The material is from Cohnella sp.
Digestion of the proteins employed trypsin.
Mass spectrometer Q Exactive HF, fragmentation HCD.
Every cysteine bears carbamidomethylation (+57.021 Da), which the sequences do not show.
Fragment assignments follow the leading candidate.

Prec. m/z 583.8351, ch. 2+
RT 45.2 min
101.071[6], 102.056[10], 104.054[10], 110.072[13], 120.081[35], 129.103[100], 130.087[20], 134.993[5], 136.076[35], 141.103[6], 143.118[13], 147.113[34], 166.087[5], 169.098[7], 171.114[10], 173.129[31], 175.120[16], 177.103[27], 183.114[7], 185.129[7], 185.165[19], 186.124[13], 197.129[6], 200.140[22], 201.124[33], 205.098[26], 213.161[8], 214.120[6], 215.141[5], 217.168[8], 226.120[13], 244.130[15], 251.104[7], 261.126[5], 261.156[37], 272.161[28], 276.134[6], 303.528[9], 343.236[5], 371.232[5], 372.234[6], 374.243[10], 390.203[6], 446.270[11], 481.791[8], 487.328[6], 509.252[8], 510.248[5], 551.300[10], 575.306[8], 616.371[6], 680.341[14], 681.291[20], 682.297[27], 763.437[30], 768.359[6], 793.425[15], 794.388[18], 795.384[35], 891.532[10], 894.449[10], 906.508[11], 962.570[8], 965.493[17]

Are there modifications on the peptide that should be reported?
Yes, the peptide is modified: deamidation on Q6.

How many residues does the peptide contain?
Its length is 10 residues.

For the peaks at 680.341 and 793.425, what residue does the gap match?
The observed gap, 113.084, agrees with the residue mass of leucine or isoleucine (L/I), 113.084.

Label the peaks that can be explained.
F immonium = 120.081, y1-18 = 129.103, y1-17 = 130.087, y1 = 147.113, a2 = 177.103, b2 = 205.098, y2-17 = 244.130, y2 = 261.156, b3 = 276.134, y3 = 374.243, int FQ[Deamidated]I = 390.203, y7^2+ = 446.270, y8^2+ = 481.791, y4 = 487.328, b5 = 551.300, y5 = 616.371, b6 = 680.341, y6 = 763.437, b7 = 793.425, y7 = 891.532, b8 = 906.508, y8 = 962.570

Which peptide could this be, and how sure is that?
* GFAKFQ[Deamidated]IINK (prob. 0.99)

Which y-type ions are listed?
y1, y2, y3, y4, y5, y6, y7 and y8.

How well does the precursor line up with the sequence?
The mass error is +5.2 ppm, as the calculated m/z is 583.8320.

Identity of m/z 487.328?
It is y4 at m/z 487.328: the last 4 residues (IINK), charge 1+.